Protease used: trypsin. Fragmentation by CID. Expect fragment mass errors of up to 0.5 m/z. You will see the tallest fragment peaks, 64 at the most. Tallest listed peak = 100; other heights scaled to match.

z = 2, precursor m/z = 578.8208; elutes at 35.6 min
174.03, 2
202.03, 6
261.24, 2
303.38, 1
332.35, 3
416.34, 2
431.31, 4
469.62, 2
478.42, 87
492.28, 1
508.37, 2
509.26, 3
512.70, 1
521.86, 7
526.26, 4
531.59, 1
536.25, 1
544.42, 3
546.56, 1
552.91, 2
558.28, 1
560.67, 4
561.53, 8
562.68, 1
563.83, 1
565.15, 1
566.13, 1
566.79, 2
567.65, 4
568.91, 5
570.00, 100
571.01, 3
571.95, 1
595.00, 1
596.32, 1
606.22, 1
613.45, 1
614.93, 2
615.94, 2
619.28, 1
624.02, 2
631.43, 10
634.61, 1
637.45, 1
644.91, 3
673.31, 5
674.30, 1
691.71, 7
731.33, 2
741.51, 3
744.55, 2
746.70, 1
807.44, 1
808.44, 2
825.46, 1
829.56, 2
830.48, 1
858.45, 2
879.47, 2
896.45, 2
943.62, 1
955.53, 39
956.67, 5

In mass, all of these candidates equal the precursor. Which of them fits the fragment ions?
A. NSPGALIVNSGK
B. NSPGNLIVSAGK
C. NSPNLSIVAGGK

(C)

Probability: 0.99
Assigned peaks: 202.03: b2, 332.35: y4, 431.31: y5, 478.42: y10++, 509.26: b5-NH3, 521.86: y11++, 526.26: b5, 544.42: y6, 570.00: precursor-H2O++, 631.43: y7, 955.53: y10, 956.67: y10 isotope